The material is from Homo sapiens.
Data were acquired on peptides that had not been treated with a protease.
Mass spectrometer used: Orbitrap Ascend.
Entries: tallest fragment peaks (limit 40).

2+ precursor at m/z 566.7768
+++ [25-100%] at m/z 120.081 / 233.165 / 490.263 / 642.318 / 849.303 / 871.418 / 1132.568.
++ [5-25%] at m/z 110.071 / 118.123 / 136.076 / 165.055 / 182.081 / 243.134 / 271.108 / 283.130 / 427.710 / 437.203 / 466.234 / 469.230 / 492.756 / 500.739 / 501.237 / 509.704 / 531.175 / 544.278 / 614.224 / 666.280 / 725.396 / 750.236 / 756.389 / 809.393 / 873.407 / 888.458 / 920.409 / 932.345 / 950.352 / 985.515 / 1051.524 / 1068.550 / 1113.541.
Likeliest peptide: M(ox)PYLSHQQL - 0.99
Elemental formula: C50H77N13O15S | Calculated mass: 1131.5383 Da | Matched intensity: 24% | Bond coverage: 5 of 8 | From protein: Double-stranded RNA-binding protein Staufen homolog 1 (STAU1, O95793) | Location: 405-413 | Measured neutral mass: 1131.539 Da | Stretches of unproven order: L4-Q7
Labelled peaks: 110.071 (Imm-H) | 136.076 (Imm-Y) | 243.134 (y2-NH3) | 437.203 (b7^2) | 501.237 (b8^2) | 544.278 (b5-CH4SO) | 725.396 (y6) | 871.418 (y7-NH3) | 873.407 (b7) | 888.458 (y7) | 985.515 (y8)